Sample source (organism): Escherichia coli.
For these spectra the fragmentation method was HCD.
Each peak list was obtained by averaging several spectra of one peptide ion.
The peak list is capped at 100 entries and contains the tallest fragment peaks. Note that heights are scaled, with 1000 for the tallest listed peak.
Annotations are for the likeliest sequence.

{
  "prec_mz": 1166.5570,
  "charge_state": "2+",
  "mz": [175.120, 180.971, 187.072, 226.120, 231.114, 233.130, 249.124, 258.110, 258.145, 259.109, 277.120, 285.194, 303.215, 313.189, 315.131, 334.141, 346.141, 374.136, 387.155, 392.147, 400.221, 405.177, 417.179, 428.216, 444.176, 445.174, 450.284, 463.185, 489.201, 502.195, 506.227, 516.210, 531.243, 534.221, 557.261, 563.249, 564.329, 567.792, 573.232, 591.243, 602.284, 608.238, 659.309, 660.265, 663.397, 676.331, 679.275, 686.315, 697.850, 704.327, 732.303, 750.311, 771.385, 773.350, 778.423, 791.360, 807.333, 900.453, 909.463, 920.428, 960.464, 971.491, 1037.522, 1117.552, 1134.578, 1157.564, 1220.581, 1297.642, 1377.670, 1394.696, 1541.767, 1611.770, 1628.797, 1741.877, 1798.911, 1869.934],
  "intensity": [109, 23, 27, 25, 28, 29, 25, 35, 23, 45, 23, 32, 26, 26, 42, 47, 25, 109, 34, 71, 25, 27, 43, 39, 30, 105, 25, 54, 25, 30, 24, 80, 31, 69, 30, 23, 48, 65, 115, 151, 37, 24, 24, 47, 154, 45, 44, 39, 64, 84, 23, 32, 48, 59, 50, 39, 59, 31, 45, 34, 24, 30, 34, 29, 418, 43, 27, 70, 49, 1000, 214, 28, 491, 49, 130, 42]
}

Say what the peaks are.
175.120 [y1 +R] | 303.215 [y2 +K] | 450.284 [y3 +F] | 564.329 [y4 +N] | 663.397 [y5 +V] | 778.423 [y6 +D] | 909.463 [y7 +M] | 1037.522 [y8 +Q] | 1134.578 [y9 +P] | 1297.642 [y10 +Y] | 1394.696 [y11 +P] | 697.850 [y11++] | 1541.767 [y12 +F] | 771.385 [y12++] | 1628.797 [y13 +S] | 1741.877 [y14 +I] | 1798.911 [y15 +G] | 1869.934 [y16 +A] | 277.120 [b2 +EF] | 392.147 [b3 +D] | 463.185 [b4 +A] | 534.221 [b5 +A] | 591.243 [b6 +G] | 704.327 [b7 +I] | 791.360 [b8 +S] | 1117.552 [y9-NH3] | 1377.670 [y11-NH3] | 1611.770 [y13-NH3] | 259.109 [b2-H2O] | 374.136 [b3-H2O] | 445.174 [b4-H2O] | 516.210 [b5-H2O] | 573.232 [b6-H2O] | 686.315 [b7-H2O] | 773.350 [b8-H2O] | 249.124 [a2] | 506.227 [a5] | 563.249 [a6] | 676.331 [a7] | 1157.564 [parent-H2O++] | 187.072 [internal DA] | 226.120 [internal PQ] | 258.110 [internal DAA] | 258.145 [internal GIS] | 313.189 [internal AAGI] | 315.131 [internal DAAG] | 334.141 [internal FDA] | 346.141 [internal MDV] | 405.177 [internal FDAA] | 732.303 [internal PYPQMD]

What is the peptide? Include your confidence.
#1 EFDAAGISFPYPQMDVNFKR	0.99

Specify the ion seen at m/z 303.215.
m/z: 303.215 | Ion: y2 | Description: the last 2 residues (KR), charge 1+